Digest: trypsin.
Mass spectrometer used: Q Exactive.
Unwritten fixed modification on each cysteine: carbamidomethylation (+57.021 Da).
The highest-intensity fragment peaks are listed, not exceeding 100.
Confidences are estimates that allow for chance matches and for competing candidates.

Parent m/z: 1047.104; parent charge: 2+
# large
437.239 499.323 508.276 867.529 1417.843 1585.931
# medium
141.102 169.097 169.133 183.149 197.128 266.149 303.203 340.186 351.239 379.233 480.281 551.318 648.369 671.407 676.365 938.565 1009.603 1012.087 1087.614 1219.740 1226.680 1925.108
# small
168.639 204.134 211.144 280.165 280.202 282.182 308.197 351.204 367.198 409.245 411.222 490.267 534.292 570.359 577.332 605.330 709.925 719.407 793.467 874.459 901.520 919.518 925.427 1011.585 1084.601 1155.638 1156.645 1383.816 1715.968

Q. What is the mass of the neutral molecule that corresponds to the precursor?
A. (m/z − 1.00728) × 2 = 2092.193 Da.

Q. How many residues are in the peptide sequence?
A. The peptide is 22 residues long.

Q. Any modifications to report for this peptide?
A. Negative.

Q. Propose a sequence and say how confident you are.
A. APPIEPAPTPIAAPVTAPVVGK
Probability correct: 99%
Not ruled out: nothing close

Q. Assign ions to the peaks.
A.
* 437.24 = internal-PPIE
* 1585.93 = y17
* 508.28 = b5
* 499.32 = y5
* 867.53 = y9
* 1417.84 = y15
* 266.15 = b3
* 480.28 = a5
* 1219.74 = y13
* 379.23 = b4
* 169.10 = b2
* 351.24 = a4
* 1009.60 = y11
* 183.15 = internal-PI-CO
* 141.10 = a2
* 1226.68 = b13
* 303.20 = y3
* 676.37 = b7
* 938.57 = y10
* 169.13 = internal-PV-CO
* 197.13 = internal-PV
* 648.37 = a7
* 671.41 = y7
* 1925.11 = y20
* 551.32 = internal-PTPIAA
* 340.19 = internal-PIE
* 874.46 = b9
* 308.20 = internal-PPI
* 577.33 = a6
* 1156.65 = b12 isotope
* 367.20 = internal-PAPT
* 409.25 = internal-PTPI
* 605.33 = b6
* 1155.64 = b12
* 211.14 = internal-PI
* 1084.60 = b11
* 204.13 = y2
* 1011.59 = y21^2
* 793.47 = y17^2
* 411.22 = internal-IEPA
* 534.29 = internal-PPIEP
* 282.18 = internal-PIA
* 570.36 = y6
* 490.27 = b5-H2O